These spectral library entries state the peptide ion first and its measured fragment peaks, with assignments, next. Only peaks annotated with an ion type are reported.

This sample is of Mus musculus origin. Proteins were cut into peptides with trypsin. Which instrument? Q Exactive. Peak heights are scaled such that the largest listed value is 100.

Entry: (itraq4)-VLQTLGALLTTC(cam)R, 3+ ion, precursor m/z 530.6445
145.11,"4" <cleaved tag>
175.12,"14" <y1>
242.15,"8" <int(LQ)>
244.18,"10" <b1>
262.08,"4" <int(TC(cam))>
318.12,"16" <y2-17>
335.15,"8" <y2>
357.26,"13" <b2>
419.17,"7" <y3-17>
436.20,"27" <y3>
457.33,"6" <a3>
485.32,"41" <b3>
520.22,"5" <y4-17>
537.24,"100" <y4>
568.36,"42" <b4-18>
586.37,"50" <b4>
632.32,"12" <y5-18>
650.33,"84" <y5>
681.44,"11" <b5-18>
699.45,"12" <b5>
756.47,"72" <b6>
763.41,"26" <y6>
799.52,"5" <a7>
827.51,"43" <b7>
834.45,"7" <y7>
873.46,"6" <y8-18>
891.47,"42" <y8>
940.60,"4" <b8>
Certainty: firm

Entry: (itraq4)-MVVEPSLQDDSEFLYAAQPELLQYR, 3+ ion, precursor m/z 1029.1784
120.08,"39" <imm F>
136.08,"30" <imm Y>
145.11,"29" <cleaved tag>
175.12,"31" <y1>
199.11,"9" <int(EP-28)>
207.11,"9" <int(YA-28)>
227.10,"23" <int(EP)>
235.11,"13" <int(YA)>
276.15,"21" <b1>
338.18,"9" <y2>
340.19,"26" <int(PEL)>
359.12,"9" <int(QDD)>
375.22,"29" <b2>
466.24,"14" <y3>
474.29,"54" <b3>
603.33,"100" <b4>
656.29,"12" <int(PSLQDD)>
692.41,"18" <y5>
769.40,"17" <b6-18>
787.41,"19" <b6>
821.45,"8" <y6>
882.49,"18" <b7-18>
900.50,"14" <b7>
901.48,"12" <y7-17>
918.50,"82" <y7>
1046.56,"16" <y8>
1117.60,"28" <y9>
1188.64,"21" <y10>
1351.70,"17" <y11>
Certainty: firm

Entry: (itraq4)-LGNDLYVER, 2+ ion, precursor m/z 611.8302
136.08,"21" <imm Y>
145.11,"52" <cleaved tag>
158.09,"10" <y1-17>
175.12,"79" <y1>
229.12,"8" <int(DL)>
230.20,"14" <a1>
258.19,"16" <b1>
277.15,"7" <int(LY)>
287.10,"10" <int(GND)>
287.14,"12" <y2-17>
304.16,"9" <y2>
386.20,"8" <y3-17>
392.18,"5" <int(DLY)>
400.18,"13" <int(GNDL)>
403.23,"8" <y3>
429.26,"14" <b3>
544.28,"75" <b4>
566.29,"15" <y4>
603.32,"8" <parent-17(2+)>
629.37,"5" <a5>
657.37,"40" <b5>
679.38,"82" <y5>
792.44,"10" <a6>
794.41,"11" <y6>
820.43,"27" <b6>
908.45,"9" <y7>
919.50,"6" <b7>
948.44,"6" <y8-17>
965.47,"100" <y8>
Certainty: firm